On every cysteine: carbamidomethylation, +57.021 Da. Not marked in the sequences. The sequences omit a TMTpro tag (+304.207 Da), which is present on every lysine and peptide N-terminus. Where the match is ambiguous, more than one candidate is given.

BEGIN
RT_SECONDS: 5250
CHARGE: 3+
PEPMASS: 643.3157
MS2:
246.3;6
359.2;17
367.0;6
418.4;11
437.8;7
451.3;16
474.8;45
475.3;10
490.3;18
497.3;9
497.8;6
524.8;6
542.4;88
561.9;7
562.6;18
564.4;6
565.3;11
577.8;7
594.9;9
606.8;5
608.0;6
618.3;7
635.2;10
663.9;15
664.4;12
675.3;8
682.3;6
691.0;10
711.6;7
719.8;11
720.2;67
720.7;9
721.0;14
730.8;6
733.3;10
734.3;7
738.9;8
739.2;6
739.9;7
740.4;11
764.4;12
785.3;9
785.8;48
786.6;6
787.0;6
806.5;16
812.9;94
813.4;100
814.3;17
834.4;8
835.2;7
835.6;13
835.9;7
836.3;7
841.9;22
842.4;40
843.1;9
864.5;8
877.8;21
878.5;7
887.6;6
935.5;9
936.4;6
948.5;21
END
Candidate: SGGGGLMEEMNAMLAR (prob. 0.90)
Modified residues: only the fixed ones | Chemical formula: C72[13C]7H135N21[15N]2O26S3 | Theoretical neutral mass: 1926.9286 Da | Precursor error: -1.7 ppm | Share of listed intensity explained: 29% | Cleavages seen: 10 of 15 | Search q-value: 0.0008 | Observed mass: 1926.925 Da
Labelled peaks:
m/z 720.2: b12^2
m/z 785.8: b13^2
m/z 842.4: b14^2
m/z 877.8: b15^2
m/z 490.3: y4
m/z 359.2: y3
m/z 806.5: y7
m/z 740.4: y14^2
m/z 733.3: b6
m/z 497.3: b8^2
m/z 935.5: y8
m/z 675.3: y6
m/z 864.5: b7
m/z 561.9: b9^2
m/z 936.4: y8 isotope
m/z 246.3: y2

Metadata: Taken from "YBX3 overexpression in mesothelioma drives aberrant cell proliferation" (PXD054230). The sample derives from Homo sapiens. OOPS (AGPC phase partition) interfaces and inputs solubilised in RapiGest, reduced, alkylated, trypsin digested, TMTpro labelled, high-pH reverse-phase fractionated; nano-LC C18 on Orbitrap Eclipse, DDA with TMT MS2/MS3. Experimental condition: material: cultured cells; mixed conditions: mesothelioma patient-derived cell lines 7T, 8T, 13T and healthy primary control cells. Proteins were subjected to digestion with trypsin. Fragmentation by CID. Fragments were measured at unit resolution, so match them within 0.5 m/z.